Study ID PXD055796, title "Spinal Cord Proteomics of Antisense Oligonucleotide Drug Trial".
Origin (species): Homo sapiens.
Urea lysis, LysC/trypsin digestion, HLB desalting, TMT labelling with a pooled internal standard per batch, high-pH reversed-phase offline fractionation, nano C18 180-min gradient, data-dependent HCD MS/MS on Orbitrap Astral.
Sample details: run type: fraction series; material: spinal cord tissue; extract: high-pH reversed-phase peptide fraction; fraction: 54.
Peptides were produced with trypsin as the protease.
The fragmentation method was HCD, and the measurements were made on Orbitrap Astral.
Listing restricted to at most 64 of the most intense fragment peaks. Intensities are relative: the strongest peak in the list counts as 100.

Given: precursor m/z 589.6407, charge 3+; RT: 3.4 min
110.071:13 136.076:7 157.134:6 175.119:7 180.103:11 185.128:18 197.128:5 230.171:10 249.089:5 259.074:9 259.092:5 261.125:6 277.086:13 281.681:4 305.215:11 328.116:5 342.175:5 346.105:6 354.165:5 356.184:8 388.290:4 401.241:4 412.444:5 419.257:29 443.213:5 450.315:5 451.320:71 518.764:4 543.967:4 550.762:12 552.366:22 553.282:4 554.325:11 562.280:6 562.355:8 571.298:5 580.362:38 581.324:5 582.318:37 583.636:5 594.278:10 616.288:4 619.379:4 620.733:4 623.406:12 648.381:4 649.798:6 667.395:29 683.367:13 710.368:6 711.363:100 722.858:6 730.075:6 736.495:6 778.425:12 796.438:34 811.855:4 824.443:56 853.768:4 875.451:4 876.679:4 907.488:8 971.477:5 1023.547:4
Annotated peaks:
m/z 711.36: b3
m/z 451.32: y1
m/z 824.44: b4
m/z 580.36: y2
m/z 582.32: b2
m/z 796.44: y4
m/z 419.26: b1
m/z 667.40: y3
m/z 277.09: int(M(ox)E)
m/z 683.37: a3
m/z 778.43: y4-H2O
m/z 305.22: tag ion
m/z 554.33: a2
m/z 259.07: int(M(ox)E-H2O)
m/z 562.36: y2-H2O
m/z 907.49: b5-CH4SO
m/z 136.08: immonium Y
m/z 261.13: int(LM(ox))
m/z 583.64: prec-H2O+++
m/z 249.09: int(M(ox)E-CO)
m/z 971.48: b5
m/z 281.68: y2-H2O++
Assignment: (tmtpro)-NYELM(ox)ESEK(tmtpro) (confidence 0.99)
Calculated mass: 1765.9053 Da | Bond coverage: 8 of 8 | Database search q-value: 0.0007 | Species: Homo sapiens | Neutral mass: 1765.900 Da | Residues whose order the peaks leave open: none